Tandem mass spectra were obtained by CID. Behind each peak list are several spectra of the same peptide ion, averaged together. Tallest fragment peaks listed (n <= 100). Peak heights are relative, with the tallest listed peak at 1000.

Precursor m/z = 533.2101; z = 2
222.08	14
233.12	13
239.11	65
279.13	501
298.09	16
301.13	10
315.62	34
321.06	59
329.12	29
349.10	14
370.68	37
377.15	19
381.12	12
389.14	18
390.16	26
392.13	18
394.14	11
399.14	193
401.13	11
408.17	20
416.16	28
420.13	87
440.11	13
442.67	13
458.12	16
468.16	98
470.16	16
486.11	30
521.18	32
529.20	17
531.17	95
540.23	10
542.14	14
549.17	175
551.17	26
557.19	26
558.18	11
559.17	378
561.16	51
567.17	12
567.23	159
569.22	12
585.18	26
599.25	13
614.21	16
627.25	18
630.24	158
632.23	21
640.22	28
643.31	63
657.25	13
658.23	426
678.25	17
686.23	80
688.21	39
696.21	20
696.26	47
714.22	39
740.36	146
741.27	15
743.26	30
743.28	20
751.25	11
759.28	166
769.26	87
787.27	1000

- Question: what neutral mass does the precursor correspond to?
  The neutral mass is 1064.406 Da, from (m/z − 1.00728) × 2.

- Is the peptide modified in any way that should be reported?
  The answer is yes: carbamidomethylation on C3 and carbamidomethylation on C4.

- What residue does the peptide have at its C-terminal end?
  The residue is tyrosine (Y).

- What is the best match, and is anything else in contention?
  THC(cam)C(cam)VEPY
Confidence in the match: almost certain, 99%

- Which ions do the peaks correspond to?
  b6 = 787.27, y2 = 279.13, b5 = 658.23, b4 = 559.17, b3 = 399.14, internal-C(cam)C(cam)VE = 549.17, a6 = 759.28, a5 = 630.24, a4 = 531.17, internal-C(cam)C(cam)V = 420.13, b6-18 = 769.26, b2 = 239.11, internal-C(cam)C(cam) = 321.06, b5-18 = 640.22, internal-HC(cam)C(cam)V = 557.19, y3-18 = 390.16, y3 = 408.17, internal-C(cam)VE = 389.14, internal-HC(cam)C(cam) = 458.12, internal-HC(cam) = 298.09, b7^2 = 442.67, internal-HC(cam)C(cam)V iso1 = 558.18, b6^2 = 394.14

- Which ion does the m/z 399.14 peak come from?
  m/z 399.14 is due to b3, that is, the first 3 residues (THC), charge 1+.